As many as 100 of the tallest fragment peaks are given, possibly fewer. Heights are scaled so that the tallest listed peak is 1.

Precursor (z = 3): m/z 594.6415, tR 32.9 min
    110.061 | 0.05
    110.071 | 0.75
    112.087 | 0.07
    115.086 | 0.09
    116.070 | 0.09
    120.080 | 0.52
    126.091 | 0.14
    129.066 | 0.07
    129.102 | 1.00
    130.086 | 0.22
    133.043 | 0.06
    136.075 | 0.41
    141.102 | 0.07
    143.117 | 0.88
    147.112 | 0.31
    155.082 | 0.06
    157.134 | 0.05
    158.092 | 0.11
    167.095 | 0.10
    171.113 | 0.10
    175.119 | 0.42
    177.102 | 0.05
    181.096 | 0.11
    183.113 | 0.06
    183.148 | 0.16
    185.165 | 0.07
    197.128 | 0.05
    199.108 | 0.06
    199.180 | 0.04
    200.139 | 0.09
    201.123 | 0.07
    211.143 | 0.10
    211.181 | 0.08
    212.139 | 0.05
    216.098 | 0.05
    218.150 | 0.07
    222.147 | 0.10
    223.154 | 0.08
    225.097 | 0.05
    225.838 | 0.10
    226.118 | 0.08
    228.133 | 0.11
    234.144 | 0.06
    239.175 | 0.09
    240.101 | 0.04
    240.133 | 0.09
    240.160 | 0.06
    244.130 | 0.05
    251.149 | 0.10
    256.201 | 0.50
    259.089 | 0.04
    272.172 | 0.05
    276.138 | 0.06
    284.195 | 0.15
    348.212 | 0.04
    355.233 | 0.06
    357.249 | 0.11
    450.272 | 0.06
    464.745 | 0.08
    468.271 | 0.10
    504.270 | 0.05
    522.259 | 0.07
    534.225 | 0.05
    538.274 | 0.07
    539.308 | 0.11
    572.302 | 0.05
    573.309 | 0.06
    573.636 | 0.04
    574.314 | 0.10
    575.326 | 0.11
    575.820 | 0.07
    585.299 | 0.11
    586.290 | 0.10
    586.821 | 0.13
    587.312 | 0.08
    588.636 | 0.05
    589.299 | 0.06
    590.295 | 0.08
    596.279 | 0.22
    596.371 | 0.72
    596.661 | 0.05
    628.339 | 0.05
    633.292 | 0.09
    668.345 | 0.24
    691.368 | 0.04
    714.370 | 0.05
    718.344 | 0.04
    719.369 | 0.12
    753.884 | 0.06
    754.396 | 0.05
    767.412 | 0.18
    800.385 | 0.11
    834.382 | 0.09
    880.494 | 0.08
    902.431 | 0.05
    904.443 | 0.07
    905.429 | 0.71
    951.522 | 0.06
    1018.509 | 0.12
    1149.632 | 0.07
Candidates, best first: {"M[Oxidation]KEEVPTALVEAH[Carbamidomethyl]VR": "75%"}
Fragment matches:
175.119 → y1
468.271 → y3
539.308 → y4
668.345 → y5
767.412 → y6
880.494 → y7
951.522 → y8
1149.632 → y10
575.326 → y10++
276.138 → b2
534.225 → b4
633.292 → b5
902.431 → b8
158.092 → y1-NH3
212.139 → b2-CH4SO
588.636 → p-H2O+++
110.071 → immonium H
112.087 → immonium R-NH3

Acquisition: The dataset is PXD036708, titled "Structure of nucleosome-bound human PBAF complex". Biological source: Homo sapiens. Structural study of the recombinant 13-subunit human PBAF chromatin remodeling complex bound to an in vitro acetylated nucleosome in the ADP-BeF3 state. Cross-linking mass spectrometry of the PBAF-nucleosome complex supported cryo-EM model building; the three runs are repeat injections of one cross-linked sample. Experimental condition: strain: Expi293F; material: purified recombinant PBAF complex bound to acetylated nucleosome; treatment: DSS cross-linking with ADP-BeF3. Enzyme: trypsin. Instrument used: Q Exactive. Fragmentation used: HCD.